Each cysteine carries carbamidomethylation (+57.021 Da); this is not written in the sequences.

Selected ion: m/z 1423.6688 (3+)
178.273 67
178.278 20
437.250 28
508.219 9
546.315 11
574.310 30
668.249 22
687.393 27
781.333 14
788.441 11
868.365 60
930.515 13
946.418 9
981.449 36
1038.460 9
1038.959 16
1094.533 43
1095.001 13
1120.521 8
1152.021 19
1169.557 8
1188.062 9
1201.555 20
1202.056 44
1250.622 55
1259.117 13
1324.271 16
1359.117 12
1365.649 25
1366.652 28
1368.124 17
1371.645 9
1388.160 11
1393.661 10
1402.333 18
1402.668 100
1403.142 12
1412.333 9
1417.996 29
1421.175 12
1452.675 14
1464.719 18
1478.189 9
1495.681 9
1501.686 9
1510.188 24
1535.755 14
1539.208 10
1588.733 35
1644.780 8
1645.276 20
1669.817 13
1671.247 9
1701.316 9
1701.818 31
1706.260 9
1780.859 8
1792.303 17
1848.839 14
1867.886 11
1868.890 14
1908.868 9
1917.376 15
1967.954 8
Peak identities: 508.219 y4 | 668.249 y5 | 781.333 y6 | 868.365 y7 | 981.449 y8 | 1094.533 y9 | 1250.622 y11 | 1365.649 y12 | 1464.719 y13 | 1535.755 y14 | 1780.859 y17 | 1867.886 y18 | 437.250 b4 | 574.310 b5 | 687.393 b6 | 788.441 b7 | 930.515 b9 | 1495.681 b14 | 1038.460 b19^2+ | 1095.001 b20^2+ | 1152.021 b21^2+ | 1201.555 b22^2+ | 1403.142 b27^2+ | 1452.675 b28^2+ | 1510.188 b29^2+ | 1644.780 b32^2+ | 1701.316 b33^2+ | 1359.117 b26-NH3^2+ | 1501.686 b29-NH3^2+ | 546.315 a5 | 1402.333 p-CH4SO^3+ | 1417.996 p-NH3^3+ | 1038.959 b19^2+ 13C | 1202.056 b22^2+ 13C | 1366.652 y12 13C | 1645.276 b32^2+ 13C | 1701.818 b33^2+ 13C | 1868.890 y18 13C
Top candidate: SVIHHLTAASSEM(+15.99)DEEHGQLNVSSSAAVDGVIISLCCNSK
Match confidence: very high, 99%
Other candidates: nothing close
Modifications: oxidation on M13
Chemical formula: C175H286N52O66S3
Calculated monoisotopic mass: 4267.9784 Da
Mass error: +1.4 ppm
Bond coverage: 21 of 39
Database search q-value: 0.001
Measured neutral mass: 4267.985 Da

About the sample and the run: Enzyme used for proteolysis: trypsin. Acquired on Orbitrap Fusion Lumos.